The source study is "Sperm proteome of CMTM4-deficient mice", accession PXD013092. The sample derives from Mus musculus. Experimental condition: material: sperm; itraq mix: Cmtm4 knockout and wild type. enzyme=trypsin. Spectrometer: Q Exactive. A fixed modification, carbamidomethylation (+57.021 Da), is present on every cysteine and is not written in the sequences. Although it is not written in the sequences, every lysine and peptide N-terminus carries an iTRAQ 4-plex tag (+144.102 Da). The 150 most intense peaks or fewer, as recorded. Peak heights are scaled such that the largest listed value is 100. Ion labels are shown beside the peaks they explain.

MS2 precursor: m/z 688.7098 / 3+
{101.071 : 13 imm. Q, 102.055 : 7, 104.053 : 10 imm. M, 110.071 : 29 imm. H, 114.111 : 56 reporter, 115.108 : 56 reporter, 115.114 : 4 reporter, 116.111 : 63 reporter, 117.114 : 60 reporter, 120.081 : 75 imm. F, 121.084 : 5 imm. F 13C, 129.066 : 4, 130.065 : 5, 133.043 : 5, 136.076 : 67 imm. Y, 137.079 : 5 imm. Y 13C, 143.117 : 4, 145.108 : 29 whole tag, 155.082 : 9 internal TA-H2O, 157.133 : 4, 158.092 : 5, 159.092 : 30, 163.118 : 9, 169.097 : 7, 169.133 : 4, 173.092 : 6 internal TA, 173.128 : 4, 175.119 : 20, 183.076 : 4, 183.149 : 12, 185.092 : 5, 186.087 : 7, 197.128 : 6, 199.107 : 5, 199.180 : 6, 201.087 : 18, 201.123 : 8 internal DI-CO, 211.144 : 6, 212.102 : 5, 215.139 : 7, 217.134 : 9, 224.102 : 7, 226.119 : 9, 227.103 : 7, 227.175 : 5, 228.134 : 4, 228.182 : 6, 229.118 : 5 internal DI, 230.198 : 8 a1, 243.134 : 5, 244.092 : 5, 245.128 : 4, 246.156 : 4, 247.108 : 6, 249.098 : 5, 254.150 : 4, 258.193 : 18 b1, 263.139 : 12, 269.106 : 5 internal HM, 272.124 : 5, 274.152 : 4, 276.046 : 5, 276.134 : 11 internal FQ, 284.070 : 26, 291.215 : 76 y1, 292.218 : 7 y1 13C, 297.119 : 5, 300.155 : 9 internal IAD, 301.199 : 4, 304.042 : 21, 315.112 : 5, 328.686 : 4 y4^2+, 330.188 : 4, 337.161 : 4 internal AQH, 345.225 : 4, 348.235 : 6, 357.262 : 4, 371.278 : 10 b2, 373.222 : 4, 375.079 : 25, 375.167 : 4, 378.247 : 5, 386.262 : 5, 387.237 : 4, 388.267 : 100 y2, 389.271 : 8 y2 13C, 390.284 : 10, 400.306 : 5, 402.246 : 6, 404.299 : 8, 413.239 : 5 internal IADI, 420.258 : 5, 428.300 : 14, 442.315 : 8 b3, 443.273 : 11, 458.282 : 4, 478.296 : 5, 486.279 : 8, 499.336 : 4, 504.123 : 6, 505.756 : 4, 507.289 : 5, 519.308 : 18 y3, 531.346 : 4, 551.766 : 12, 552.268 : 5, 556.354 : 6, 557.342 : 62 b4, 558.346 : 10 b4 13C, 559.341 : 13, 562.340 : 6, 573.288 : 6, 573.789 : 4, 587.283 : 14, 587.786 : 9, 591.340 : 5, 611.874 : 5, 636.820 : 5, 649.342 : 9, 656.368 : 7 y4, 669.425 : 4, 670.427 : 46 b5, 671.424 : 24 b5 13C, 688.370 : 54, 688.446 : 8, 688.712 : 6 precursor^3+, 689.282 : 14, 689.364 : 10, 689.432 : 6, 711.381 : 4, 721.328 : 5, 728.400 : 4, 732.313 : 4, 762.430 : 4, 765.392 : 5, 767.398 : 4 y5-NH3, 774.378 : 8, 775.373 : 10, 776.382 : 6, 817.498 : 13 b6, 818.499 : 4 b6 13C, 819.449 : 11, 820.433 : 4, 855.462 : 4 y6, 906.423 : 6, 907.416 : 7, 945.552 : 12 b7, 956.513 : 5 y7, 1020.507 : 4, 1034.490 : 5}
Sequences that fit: {"IIADIFQYTAQHMPK": 0.99}
Modified residues: only the fixed ones; Formula: C90[13C]6H150N22[15N]2O24S; Calculated mass: 2063.1118 Da; Precursor mass error: -2.0 ppm; Explained intensity: 55%; Protein: Methylmalonyl-CoA mutase, mitochondrial (Mmut, P16332); Position in protein: 239-253; Protein's organism: Mus musculus; Observed mass: 2063.108 Da